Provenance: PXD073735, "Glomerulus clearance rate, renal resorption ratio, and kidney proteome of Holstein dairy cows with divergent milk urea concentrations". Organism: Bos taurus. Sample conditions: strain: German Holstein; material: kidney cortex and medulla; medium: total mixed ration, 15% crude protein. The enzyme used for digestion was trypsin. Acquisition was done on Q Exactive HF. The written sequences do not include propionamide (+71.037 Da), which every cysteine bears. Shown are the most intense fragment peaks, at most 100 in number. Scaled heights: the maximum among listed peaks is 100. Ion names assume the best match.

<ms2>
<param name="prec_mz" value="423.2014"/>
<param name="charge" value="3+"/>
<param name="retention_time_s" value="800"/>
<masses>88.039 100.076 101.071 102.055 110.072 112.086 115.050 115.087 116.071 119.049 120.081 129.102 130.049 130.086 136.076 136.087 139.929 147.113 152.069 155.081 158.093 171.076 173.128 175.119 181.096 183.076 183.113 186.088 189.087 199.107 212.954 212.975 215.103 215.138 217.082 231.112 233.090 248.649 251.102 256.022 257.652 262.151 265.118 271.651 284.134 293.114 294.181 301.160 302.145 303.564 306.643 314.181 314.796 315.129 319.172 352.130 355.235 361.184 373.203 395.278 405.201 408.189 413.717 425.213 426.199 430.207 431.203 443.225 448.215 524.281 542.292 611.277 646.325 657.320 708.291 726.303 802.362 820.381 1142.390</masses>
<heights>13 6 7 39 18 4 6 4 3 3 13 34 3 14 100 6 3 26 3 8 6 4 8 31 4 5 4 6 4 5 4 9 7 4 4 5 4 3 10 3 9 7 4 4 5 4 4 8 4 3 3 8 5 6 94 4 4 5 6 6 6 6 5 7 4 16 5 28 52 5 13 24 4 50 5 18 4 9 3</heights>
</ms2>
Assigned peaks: imm(D) (88.04); imm(Q) (101.07); imm(E) (102.06); imm(R-NH3) (112.09); imm(Y) (136.08); y1-NH3 (158.09); y1 (175.12); int. GQ (186.09); int. VD (215.10); y2 (262.15); int. YE-CO (265.12); b5++ (271.65); int. YE (293.11); y3-H2O (301.16); y3-NH3 (302.15); b3 (314.18); int. GQE (315.13); y3 (319.17); b4-H2O (425.21); b4-NH3 (426.20); y4-H2O (430.21); b4 (443.23); y4 (448.22); b5-H2O (524.28); b5 (542.29); y5 (611.28); b6 (657.32); y6-H2O (708.29); y6 (726.30); b7 (820.38)
Sequence: KGQEVDYEGSR
Confidence: 99%
Alternatives: none in contention
Modified residues: none
Formula: C52H82N16O21
Explained intensity: 65%
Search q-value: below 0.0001
Order not shown by the fragments: K1-Q3